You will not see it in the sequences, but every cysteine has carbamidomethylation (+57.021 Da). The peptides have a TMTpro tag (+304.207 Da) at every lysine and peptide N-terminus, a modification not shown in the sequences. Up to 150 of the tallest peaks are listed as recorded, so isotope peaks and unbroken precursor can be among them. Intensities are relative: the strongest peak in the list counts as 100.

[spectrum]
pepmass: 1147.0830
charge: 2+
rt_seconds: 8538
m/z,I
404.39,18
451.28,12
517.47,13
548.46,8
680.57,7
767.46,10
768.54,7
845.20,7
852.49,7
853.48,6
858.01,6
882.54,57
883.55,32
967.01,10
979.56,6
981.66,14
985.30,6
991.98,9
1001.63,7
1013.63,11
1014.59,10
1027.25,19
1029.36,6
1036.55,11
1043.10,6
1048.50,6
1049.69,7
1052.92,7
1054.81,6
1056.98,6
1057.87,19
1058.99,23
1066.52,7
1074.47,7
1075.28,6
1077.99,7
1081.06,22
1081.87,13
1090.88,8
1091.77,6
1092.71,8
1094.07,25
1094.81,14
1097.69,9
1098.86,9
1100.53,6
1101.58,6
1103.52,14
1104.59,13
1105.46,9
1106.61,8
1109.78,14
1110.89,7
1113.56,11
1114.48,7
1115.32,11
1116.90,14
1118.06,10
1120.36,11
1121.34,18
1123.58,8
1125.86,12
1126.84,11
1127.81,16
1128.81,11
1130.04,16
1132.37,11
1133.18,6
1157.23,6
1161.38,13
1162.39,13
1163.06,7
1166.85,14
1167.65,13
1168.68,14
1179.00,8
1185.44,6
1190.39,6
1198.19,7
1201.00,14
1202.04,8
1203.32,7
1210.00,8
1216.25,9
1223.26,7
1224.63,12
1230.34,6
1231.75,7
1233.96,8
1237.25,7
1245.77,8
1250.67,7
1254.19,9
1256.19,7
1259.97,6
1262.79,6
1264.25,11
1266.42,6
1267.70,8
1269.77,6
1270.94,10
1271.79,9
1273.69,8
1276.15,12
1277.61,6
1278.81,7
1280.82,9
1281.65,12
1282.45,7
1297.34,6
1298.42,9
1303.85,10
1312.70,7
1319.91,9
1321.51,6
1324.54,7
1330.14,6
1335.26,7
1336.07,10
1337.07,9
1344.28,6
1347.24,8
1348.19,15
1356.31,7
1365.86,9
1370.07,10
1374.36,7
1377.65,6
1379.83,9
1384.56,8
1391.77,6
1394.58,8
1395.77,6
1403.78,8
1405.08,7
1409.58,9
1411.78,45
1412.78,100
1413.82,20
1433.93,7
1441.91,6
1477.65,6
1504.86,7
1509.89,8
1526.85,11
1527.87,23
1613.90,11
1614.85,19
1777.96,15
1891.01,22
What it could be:
* VLYSN[+0.9840]MLGEENTYLWR	0.99
Calculated monoisotopic mass: 2292.1421 Da
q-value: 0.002
Organism: Homo sapiens
Interpreted peaks: y(6) = 852.49; y(7) = 981.66; y(10) = 1280.82; y(11) = 1411.78; y(12) = 1526.85; y(13) = 1613.90; b(1) = 404.39; b(2) = 517.47; b(3) = 680.57; b(4) = 767.46; b(5) = 882.54; b(6) = 1013.63; b(9) = 1312.70; b(10) = 1441.91; y(8)-H2O = 1092.71; y(10)-H2O = 1262.79; b(7)-NH3 = 1109.78; b(5) M+1 = 883.55; b(7)-NH3 M+1 = 1110.89

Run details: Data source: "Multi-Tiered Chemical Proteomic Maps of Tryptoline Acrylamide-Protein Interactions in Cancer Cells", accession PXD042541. organism=Homo sapiens. The study maps protein targets of stereochemically defined, alkyne-tagged tryptoline acrylamide electrophiles (stereoprobes) in human cancer cells. It combines protein-directed and cysteine-directed activity-based protein profiling of compound-treated cells. Each run appears to combine several compound treatments in one multiplexed sample. Protease: trypsin. Note that fragmentation was by CID. Expect fragment mass errors of up to 0.5 m/z.